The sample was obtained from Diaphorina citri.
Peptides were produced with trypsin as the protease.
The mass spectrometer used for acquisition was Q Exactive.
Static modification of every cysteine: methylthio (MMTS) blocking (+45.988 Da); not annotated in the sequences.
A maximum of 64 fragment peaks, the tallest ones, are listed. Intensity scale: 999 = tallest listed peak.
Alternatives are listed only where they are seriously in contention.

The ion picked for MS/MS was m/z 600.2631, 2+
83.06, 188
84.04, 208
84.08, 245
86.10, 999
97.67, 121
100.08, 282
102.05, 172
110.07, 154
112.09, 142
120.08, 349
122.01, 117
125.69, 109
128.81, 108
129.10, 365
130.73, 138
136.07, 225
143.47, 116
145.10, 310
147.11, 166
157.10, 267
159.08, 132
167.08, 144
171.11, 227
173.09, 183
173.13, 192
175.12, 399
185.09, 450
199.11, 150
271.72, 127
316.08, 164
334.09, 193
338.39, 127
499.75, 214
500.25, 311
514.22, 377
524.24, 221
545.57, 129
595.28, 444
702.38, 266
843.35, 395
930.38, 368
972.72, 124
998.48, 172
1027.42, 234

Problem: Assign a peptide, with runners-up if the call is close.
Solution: {"ATPSCVAFSDR": "99%"}

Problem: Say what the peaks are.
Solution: 112.09 (imm R-NH3), 120.08 (imm F), 145.10 (a(2)), 173.09 (b(2)), 175.12 (y(1)), 316.08 (int(PSC-H2O)), 334.09 (int(PSC)), 514.22 (y(9)^2), 524.24 (y(4)), 595.28 (y(5)), 843.35 (y(7)), 930.38 (y(8)), 1027.42 (y(9))